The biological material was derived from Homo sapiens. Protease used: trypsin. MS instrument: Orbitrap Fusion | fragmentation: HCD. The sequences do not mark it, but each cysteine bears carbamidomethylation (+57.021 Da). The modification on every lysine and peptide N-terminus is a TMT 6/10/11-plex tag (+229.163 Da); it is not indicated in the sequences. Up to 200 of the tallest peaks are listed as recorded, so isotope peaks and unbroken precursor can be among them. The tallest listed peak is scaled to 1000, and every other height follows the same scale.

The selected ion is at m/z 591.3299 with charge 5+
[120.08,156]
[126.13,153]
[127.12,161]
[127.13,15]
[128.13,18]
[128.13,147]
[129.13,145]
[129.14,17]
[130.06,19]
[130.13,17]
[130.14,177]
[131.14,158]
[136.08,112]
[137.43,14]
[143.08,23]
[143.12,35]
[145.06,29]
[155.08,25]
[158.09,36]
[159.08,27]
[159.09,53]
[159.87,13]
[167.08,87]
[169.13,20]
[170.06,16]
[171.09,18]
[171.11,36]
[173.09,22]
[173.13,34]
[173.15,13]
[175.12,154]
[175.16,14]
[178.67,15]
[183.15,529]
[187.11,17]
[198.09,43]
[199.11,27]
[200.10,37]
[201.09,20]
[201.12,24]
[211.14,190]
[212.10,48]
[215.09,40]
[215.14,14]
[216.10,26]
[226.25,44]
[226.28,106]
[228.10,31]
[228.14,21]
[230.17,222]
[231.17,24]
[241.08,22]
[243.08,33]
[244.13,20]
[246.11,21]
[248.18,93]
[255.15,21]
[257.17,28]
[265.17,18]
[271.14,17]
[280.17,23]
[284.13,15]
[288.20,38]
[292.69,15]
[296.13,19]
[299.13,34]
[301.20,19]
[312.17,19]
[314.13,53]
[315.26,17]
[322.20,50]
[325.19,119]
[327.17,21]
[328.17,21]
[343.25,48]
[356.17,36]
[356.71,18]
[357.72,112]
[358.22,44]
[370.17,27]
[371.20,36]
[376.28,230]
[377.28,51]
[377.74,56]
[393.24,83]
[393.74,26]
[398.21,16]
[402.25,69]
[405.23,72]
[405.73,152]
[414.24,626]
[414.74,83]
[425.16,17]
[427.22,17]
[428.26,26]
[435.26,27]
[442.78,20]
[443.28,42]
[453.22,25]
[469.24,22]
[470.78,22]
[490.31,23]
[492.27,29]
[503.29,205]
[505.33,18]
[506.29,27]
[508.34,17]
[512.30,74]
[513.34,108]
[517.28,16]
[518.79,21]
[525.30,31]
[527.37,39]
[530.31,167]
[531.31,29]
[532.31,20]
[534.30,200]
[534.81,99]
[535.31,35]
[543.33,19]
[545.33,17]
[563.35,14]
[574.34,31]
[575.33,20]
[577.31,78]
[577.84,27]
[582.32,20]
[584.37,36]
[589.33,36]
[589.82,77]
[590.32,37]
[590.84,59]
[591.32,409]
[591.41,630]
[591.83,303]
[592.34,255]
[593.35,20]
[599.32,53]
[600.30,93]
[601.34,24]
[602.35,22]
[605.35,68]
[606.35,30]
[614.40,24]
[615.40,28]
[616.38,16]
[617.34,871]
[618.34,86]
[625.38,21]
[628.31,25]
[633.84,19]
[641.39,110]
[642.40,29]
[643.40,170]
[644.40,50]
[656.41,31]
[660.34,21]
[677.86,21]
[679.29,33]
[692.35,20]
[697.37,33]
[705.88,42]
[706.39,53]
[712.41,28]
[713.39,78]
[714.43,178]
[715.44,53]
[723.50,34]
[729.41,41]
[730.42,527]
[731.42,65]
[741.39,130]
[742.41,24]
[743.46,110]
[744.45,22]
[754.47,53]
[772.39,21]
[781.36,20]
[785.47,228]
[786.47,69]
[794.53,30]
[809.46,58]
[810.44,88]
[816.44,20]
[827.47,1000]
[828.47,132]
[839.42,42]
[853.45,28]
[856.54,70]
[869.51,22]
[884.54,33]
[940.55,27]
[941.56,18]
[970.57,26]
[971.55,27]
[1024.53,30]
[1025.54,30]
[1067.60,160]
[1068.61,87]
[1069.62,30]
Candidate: AAASLAAVSGTAAASLGSAQPTDLGAHK
Confidence in the match: 99%
Formula: C121[13C]8H216N34[15N]2O42
Calculated monoisotopic mass: 2951.6082 Da
From protein: Interferon regulatory factor 2-binding protein 2 (IRF2BP2, Q7Z5L9)
Protein positions: 209-236
Precursor neutral mass: 2951.613 Da
Identified fragments:
ion	m/z
y1	376.28
b7	785.47
tag ion	230.17
y8++	534.30
b6	714.43
reporter ion	130.14
b5	643.40
b4	530.31
reporter ion	127.12
y8	1067.60
reporter ion	131.14
reporter ion	126.13
reporter ion	128.13
reporter ion	129.13
y4	641.39
y2	513.34
y8++ isotope	534.81
y8 isotope	1068.61
b4-H2O	512.30
a8	856.54
b7 isotope	786.47
y5++	377.74
y5	754.47
int PTD	314.13
b6 isotope	715.44
y1 isotope	377.28
b5 isotope	644.40
int GSA-H2O	198.09
b3	443.28
y12++	705.88
y3	584.37
y9-H2O++	589.33
y8++ 2nd isotope	535.31
b8	884.54
y12-NH3++	697.37
int SGT-H2O	228.10
y8-H2O++	525.30
b4 isotope	531.31
y4 isotope	642.40
a5	615.40
y2++	257.17
y6++	435.26
b9	971.55
y7	970.57
int GSA	216.10
tag ion isotope	231.17
y6	869.51
int QPT	327.17
int SGT	246.11
b5-H2O	625.38
int VSG	244.13
b1	301.20
y10++	633.84
int PTD-H2O	296.13
reporter ion	128.13
int PTDL	427.22
reporter ion	129.14
reporter ion	130.13
reporter ion	127.13
y3++	292.69